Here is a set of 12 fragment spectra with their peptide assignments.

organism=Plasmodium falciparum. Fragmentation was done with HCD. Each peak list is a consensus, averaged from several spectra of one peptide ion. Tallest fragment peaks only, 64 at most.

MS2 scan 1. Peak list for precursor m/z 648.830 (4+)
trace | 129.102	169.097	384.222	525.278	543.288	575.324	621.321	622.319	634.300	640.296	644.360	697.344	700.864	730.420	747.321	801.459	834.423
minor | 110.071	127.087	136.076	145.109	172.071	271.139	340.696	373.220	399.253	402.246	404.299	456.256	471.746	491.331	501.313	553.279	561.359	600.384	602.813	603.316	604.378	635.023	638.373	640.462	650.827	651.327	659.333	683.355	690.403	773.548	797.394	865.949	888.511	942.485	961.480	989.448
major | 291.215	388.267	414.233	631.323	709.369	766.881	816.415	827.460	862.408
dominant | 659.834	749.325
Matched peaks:
561.359,y(3) +NK[iTRAQ4plex]R
690.403,y(4) +E
827.460,y(5) +H
414.233,y(5)++
942.485,y(6) +D
471.746,y(6)++
553.279,y(7)++ +Y
602.813,y(8)++ +V
631.323,y(9)++ +G
659.834,y(10)++ +G
709.369,y(11)++ +V
766.881,y(12)++ +D
816.415,y(13)++ +V
865.949,y(14)++ +V
373.220,b(2) +[iTRAQ4plex]-LD
634.300,b(4) +TC[Carbamidomethyl]
749.325,b(5) +D
862.408,b(6) +I
961.480,b(7) +V
622.319,y(9)-H2O++
650.827,y(10)-H2O++
651.327,y(10)-NH3++
456.256,b(3)-H2O
834.423,a(6)
110.071,imm H
136.076,imm Y
145.109,intact tag
603.316,y(8)++ isotope
Best hit: [iTRAQ4plex]-LDTC[Carbamidomethyl]DIVVDVGGVYDHENK[iTRAQ4plex]R
Probability: 0.99
Not ruled out: none

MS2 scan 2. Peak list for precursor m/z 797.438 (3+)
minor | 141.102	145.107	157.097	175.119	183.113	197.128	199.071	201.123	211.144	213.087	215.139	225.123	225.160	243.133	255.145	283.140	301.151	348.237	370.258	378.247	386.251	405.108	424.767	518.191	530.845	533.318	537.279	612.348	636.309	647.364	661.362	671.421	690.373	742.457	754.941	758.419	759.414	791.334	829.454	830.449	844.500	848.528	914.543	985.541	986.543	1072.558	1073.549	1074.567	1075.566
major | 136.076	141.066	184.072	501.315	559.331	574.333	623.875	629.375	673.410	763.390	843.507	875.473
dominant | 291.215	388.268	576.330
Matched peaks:
175.119,y(1) +R
501.315,y(4) +NVL
629.375,y(5) +Q
742.457,y(6) +L
843.507,y(7) +T
914.543,y(8) +A
1074.567,y(9) +C[Carbamidomethyl]
758.419,y(13)++
386.251,b(2) +[iTRAQ4plex]-IQ
533.318,b(3) +F
647.364,b(4) +N
875.473,b(6) +DL
612.348,y(5)-NH3
1072.558,b(8)-H2O
145.107,intact tag
844.500,y(7) isotope
1075.566,y(9) isotope
Best hit: [iTRAQ4plex]-IQFNDLQSLLC[Carbamidomethyl]ATLQNVLR
Probability: 0.99
Not ruled out: none

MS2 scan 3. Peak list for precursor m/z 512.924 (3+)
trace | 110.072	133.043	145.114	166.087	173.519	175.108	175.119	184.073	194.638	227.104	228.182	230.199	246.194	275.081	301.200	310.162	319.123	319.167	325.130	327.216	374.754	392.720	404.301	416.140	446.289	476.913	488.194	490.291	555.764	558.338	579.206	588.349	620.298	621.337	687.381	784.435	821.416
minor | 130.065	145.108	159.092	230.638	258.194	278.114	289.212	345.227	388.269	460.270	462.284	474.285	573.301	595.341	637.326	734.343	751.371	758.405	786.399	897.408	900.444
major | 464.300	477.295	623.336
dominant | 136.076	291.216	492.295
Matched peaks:
291.216,y(1) +K[iTRAQ4plex]
477.295,y(2) +W
637.326,y(3) +C[Carbamidomethyl]
319.167,y(3)++
751.371,y(4) +N
258.194,b(1) +[iTRAQ4plex]-L
345.227,b(2) +S
492.295,b(3) +F
623.336,b(4) +M
786.399,b(5) +Y
900.444,b(6) +N
460.270,y(2)-NH3
230.638,y(2)-NH3++
620.298,y(3)-NH3
734.343,y(4)-NH3
897.408,y(5)-NH3
327.216,b(2)-H2O
474.285,b(3)-H2O
230.199,a(1)
464.300,a(3)
595.341,a(4)
758.405,a(5)
275.081,internal NC[Carbamidomethyl]
278.114,internal YN
133.043,imm C(cam)
136.076,imm Y
159.092,imm W
145.108,intact tag
Best hit: [iTRAQ4plex]-LSFMYNC[Carbamidomethyl]WK[iTRAQ4plex]
Probability: 0.99
Not ruled out: none

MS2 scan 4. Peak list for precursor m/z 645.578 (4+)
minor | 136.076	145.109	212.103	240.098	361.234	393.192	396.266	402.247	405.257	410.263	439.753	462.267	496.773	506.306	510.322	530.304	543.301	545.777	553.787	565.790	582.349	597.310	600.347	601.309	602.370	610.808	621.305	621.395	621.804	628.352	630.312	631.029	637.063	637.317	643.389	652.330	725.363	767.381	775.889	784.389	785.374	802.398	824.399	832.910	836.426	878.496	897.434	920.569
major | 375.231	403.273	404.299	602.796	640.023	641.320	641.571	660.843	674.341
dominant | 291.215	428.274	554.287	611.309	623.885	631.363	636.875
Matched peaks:
291.215,y(1) +K[iTRAQ4plex]
428.274,y(2) +H
543.301,y(3) +D
674.341,y(4) +M
802.398,y(5) +Q
565.790,y(8)++ +TNL
630.312,y(9)++ +E
621.395,b(3) +[iTRAQ4plex]-K[iTRAQ4plex]GF
375.231,b(4)++ +Q
878.496,b(5) +E
439.753,b(5)++
496.773,b(6)++ +N
554.287,b(7)++ +D
611.309,b(8)++ +N
660.843,b(9)++ +V
725.363,b(10)++ +E
775.889,b(11)++ +T
832.910,b(12)++ +N
410.263,y(2)-H2O
784.389,y(5)-H2O
785.374,y(5)-NH3
393.192,y(5)-NH3++
621.305,y(9)-H2O++
621.804,y(9)-NH3++
545.777,b(7)-NH3++
602.796,b(8)-NH3++
652.330,b(9)-NH3++
767.381,b(11)-NH3++
824.399,b(12)-NH3++
641.320,p-NH3++++
145.109,intact tag
641.571,p-NH3++++ isotope
Best hit: [iTRAQ4plex]-K[iTRAQ4plex]GFQENDNVETNLQMDHK[iTRAQ4plex]
Probability: 0.99
Not ruled out: none

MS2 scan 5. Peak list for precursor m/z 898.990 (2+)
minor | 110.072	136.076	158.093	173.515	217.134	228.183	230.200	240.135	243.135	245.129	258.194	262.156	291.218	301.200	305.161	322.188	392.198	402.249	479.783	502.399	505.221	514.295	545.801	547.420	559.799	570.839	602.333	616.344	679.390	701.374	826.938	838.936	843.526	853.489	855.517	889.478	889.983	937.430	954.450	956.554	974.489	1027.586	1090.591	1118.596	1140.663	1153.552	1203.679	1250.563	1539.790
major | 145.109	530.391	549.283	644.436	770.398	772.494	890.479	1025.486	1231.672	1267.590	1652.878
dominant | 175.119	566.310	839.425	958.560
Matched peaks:
175.119,y(1) +R
322.188,y(2) +F
566.310,y(4) +PF
679.390,y(5) +I
839.425,y(6) +C[Carbamidomethyl]
954.450,y(7) +D
1025.486,y(8) +A
1153.552,y(9) +Q
1267.590,y(10) +N
1539.790,y(11) +K[iTRAQ4plex]
770.398,y(11)++
258.194,b(1) +[iTRAQ4plex]-I
530.391,b(2) +K[iTRAQ4plex]
644.436,b(3) +N
772.494,b(4) +Q
843.526,b(5) +A
958.560,b(6) +D
479.783,b(6)++
1118.596,b(7) +C[Carbamidomethyl]
559.799,b(7)++
1231.672,b(8) +I
616.344,b(8)++
158.093,y(1)-NH3
305.161,y(2)-NH3
549.283,y(4)-NH3
937.430,y(7)-NH3
1250.563,y(10)-NH3
230.200,a(1)
502.399,a(2)
1090.591,a(7)
1203.679,a(8)
889.983,p-H2O++
890.479,p-NH3++
217.134,internal PF-CO
245.129,internal PF
392.198,internal PFF
145.109,intact tag
Best hit: [iTRAQ4plex]-IK[iTRAQ4plex]NQADC[Carbamidomethyl]IPFFR
Probability: 0.99
Not ruled out: none

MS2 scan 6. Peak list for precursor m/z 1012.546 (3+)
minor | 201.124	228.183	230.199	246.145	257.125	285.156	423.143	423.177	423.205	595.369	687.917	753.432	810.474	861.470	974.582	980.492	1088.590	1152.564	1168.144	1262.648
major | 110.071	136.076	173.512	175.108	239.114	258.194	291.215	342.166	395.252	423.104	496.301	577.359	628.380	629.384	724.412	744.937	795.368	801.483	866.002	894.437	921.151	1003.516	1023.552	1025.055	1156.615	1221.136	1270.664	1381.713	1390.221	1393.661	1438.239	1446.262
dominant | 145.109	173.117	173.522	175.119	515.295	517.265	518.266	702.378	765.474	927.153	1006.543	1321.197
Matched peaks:
175.119,y(1) +R
702.378,y(5)
974.582,y(6) +K[iTRAQ4plex]
687.917,y(8)++ +K[iTRAQ4plex]Q
744.937,y(9)++ +N
801.483,y(10)++ +L
866.002,y(11)++ +E
1156.615,y(15)++
1221.136,y(16)++ +E
1270.664,y(17)++ +V
1321.197,y(18)++ +T
258.194,b(1) +[iTRAQ4plex]-I
395.252,b(2) +H
496.301,b(3) +T
595.369,b(4) +V
724.412,b(5) +E
861.470,b(6) +H
577.359,b(4)-H2O
230.199,a(1)
1006.543,p-H2O+++
110.071,imm H
145.109,intact tag
Best hit: [iTRAQ4plex]-IHTVEHEWEELNK[iTRAQ4plex]QK[iTRAQ4plex]PLWMR
Probability: 0.99
Not ruled out: none

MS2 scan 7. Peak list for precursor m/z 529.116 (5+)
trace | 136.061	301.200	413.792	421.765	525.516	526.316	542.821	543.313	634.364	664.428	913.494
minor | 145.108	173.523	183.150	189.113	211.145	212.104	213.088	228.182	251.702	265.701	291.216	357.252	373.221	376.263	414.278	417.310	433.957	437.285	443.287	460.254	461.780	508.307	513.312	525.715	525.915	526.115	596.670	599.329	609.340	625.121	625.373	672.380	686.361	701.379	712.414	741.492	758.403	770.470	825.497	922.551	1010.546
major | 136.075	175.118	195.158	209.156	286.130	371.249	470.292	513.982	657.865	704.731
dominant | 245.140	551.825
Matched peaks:
175.118,y(1) +R
373.221,y(3) +PT
460.254,y(4) +S
421.765,y(7)++ +ILR
470.292,y(8)++ +P
551.825,y(9)++ +Y
609.340,y(10)++ +D
657.865,y(11)++ +P
701.379,y(12)++ +S
758.403,y(13)++ +N
596.670,y(14)+++ +K[iTRAQ4plex]
634.364,y(15)+++ +I
672.380,y(16)+++ +N
704.731,y(17)+++ +P
417.310,b(1) +[iTRAQ4plex]-K[iTRAQ4plex]
209.156,b(1)++
265.701,b(2)++ +L
741.492,b(4) +PN
371.249,b(4)++
376.263,b(6)+++ +IK[iTRAQ4plex]
414.278,b(7)+++ +N
664.428,b(8)++ +S
443.287,b(8)+++
770.470,b(10)++ +PD
513.982,b(10)+++
599.329,y(5)-NH3
712.414,y(6)-NH3
825.497,y(7)-NH3
922.551,y(8)-NH3
461.780,y(8)-NH3++
542.821,y(9)-H2O++
543.313,y(9)-NH3++
525.516,p-H2O^5
525.715,p-NH3^5
183.150,internal LP-CO
211.145,internal LP
212.104,internal PN
213.088,internal PD
136.075,imm Y
145.108,intact tag
525.915,p-NH3^5 isotope
526.115,p-NH3^5 2nd isotope
526.316,p-NH3^5 3rd isotope
Best hit: [iTRAQ4plex]-K[iTRAQ4plex]LPNIK[iTRAQ4plex]NSPDYPILRSPTR
Probability: 0.99
Not ruled out: none

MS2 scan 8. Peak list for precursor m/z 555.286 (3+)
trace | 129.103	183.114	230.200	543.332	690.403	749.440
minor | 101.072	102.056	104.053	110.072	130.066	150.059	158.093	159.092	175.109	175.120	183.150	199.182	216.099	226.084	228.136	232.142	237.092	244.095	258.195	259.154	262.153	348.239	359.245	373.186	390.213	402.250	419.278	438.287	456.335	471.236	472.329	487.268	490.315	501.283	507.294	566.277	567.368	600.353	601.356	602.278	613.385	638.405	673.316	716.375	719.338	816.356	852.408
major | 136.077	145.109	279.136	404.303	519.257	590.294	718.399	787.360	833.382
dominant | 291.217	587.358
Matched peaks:
175.120,y(1) +R
262.153,y(2) +S
390.213,y(3) +Q
519.257,y(4) +E
590.294,y(5) +A
719.338,y(6) +E
833.382,y(7) +N
258.195,b(1) +[iTRAQ4plex]-I
359.245,b(2) +T
472.329,b(3) +I
587.358,b(4) +D
718.399,b(5) +M
158.093,y(1)-NH3
373.186,y(3)-NH3
816.356,y(7)-NH3
230.200,a(1)
690.403,a(5)
101.072,imm Q
102.056,imm E
104.053,imm M
145.109,intact tag
Best hit: [iTRAQ4plex]-ITIDMINEAEQSR
Probability: 0.99
Not ruled out: none

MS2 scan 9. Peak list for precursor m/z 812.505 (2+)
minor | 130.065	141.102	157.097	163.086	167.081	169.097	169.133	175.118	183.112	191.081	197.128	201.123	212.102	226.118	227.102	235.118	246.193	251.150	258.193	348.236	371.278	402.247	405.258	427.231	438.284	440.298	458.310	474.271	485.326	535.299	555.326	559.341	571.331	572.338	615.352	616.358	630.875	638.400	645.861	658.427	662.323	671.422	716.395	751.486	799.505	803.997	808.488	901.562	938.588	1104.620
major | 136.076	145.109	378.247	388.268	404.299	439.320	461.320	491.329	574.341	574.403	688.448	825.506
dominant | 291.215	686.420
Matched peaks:
291.215,y(1) +K[iTRAQ4plex]
404.299,y(2) +L
461.320,y(3) +G
574.403,y(4) +L
688.448,y(5) +N
825.506,y(6) +H
938.588,y(7) +I
258.193,b(1) +[iTRAQ4plex]-L
371.278,b(2) +L
458.310,b(3) +S
686.420,b(5) +DI
799.505,b(6) +I
671.422,y(5)-NH3
440.298,b(3)-H2O
555.326,b(4)-H2O
658.427,a(5)
803.997,p-NH3++
183.112,internal LS-H2O
201.123,internal LS
251.150,internal IH
145.109,intact tag
Best hit: [iTRAQ4plex]-LLSDIIHNLGLK[iTRAQ4plex]
Probability: 0.99
Not ruled out: none

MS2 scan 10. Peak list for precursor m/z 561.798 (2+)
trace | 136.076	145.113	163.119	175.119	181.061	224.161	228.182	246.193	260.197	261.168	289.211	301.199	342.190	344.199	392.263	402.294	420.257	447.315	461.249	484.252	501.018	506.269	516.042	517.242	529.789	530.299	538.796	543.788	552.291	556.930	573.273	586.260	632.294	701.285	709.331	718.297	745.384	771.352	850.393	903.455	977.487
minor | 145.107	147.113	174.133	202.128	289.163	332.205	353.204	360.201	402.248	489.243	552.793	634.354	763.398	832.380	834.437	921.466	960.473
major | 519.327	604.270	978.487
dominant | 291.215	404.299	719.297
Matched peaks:
291.215,y(1) +K[iTRAQ4plex]
404.299,y(2) +L
519.327,y(3) +D
634.354,y(4) +D
763.398,y(5) +E
834.437,y(6) +A
921.466,y(7) +S
289.163,b(2) +[iTRAQ4plex]-GS
360.201,b(3) +A
489.243,b(4) +E
604.270,b(5) +D
719.297,b(6) +D
832.380,b(7) +L
745.384,y(5)-H2O
903.455,y(7)-H2O
342.190,b(3)-H2O
586.260,b(5)-H2O
701.285,b(6)-H2O
174.133,a(1)
261.168,a(2)
332.205,a(3)
461.249,a(4)
552.793,p-H2O++
145.107,intact tag
Best hit: [iTRAQ4plex]-GSAEDDLK[iTRAQ4plex]
Probability: 0.99
Not ruled out: none

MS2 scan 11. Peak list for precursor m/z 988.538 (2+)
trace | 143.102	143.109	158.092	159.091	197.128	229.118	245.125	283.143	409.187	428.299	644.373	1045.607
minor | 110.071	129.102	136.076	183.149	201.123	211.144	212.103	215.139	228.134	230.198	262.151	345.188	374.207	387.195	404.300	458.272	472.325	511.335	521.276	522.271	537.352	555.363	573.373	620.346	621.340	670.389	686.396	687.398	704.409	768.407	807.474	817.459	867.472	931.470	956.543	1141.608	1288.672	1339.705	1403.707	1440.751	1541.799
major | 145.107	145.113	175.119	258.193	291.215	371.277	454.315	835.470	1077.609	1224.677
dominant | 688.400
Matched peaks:
175.119,y(1) +R
262.151,y(2) +S
409.187,y(3) +M[Oxidation]
522.271,y(4) +I
621.340,y(5) +V
768.407,y(6) +F
931.470,y(7) +Y
1141.608,y(9) +PL
1288.672,y(10) +F
1403.707,y(11) +D
258.193,b(1) +[iTRAQ4plex]-I
371.277,b(2) +I
472.325,b(3) +T
573.373,b(4) +T
688.400,b(5) +D
835.470,b(6) +F
1045.607,b(8) +PL
158.092,y(1)-NH3
245.125,y(2)-NH3
345.188,y(3)-CH4SO
458.272,y(4)-CH4SO
704.409,y(6)-CH4SO
867.472,y(7)-CH4SO
1077.609,y(9)-CH4SO
1224.677,y(10)-CH4SO
1339.705,y(11)-CH4SO
1440.751,y(12)-CH4SO
1541.799,y(13)-CH4SO
454.315,b(3)-H2O
555.363,b(4)-H2O
670.389,b(5)-H2O
817.459,b(6)-H2O
230.198,a(1)
807.474,a(6)
956.543,p-CH4SO++
183.149,internal PL-CO
197.128,internal IT-H2O
211.144,internal PL
215.139,internal IT
374.207,internal PLY
521.276,internal FPLY
620.346,internal PLYFV
136.076,imm Y
145.107,intact tag
Best hit: [iTRAQ4plex]-IITTDFPLYFVIM[Oxidation]SR
Probability: 0.99
Not ruled out: none

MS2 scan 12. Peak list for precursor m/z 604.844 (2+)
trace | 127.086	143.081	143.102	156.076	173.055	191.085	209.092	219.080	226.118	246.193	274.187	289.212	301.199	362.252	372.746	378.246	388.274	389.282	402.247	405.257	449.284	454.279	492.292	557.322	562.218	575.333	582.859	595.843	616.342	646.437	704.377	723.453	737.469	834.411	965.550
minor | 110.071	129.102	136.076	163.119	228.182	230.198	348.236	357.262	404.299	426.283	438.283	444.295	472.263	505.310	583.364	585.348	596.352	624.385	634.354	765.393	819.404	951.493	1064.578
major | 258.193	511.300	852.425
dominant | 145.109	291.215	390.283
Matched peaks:
291.215,y(1) +K[iTRAQ4plex]
390.283,y(2) +V
505.310,y(3) +D
634.354,y(4) +E
765.393,y(5) +M
852.425,y(6) +S
951.493,y(7) +V
258.193,b(1) +[iTRAQ4plex]-I
357.262,b(2) +V
444.295,b(3) +S
575.333,b(4) +M
704.377,b(5) +E
819.404,b(6) +D
274.187,y(1)-NH3
616.342,y(4)-H2O
834.411,y(6)-H2O
426.283,b(3)-H2O
557.322,b(4)-H2O
230.198,a(1)
595.843,p-H2O++
191.085,internal SM-CO
219.080,internal SM
145.109,intact tag
Best hit: [iTRAQ4plex]-IVSMEDVK[iTRAQ4plex]
Probability: 0.99
Not ruled out: none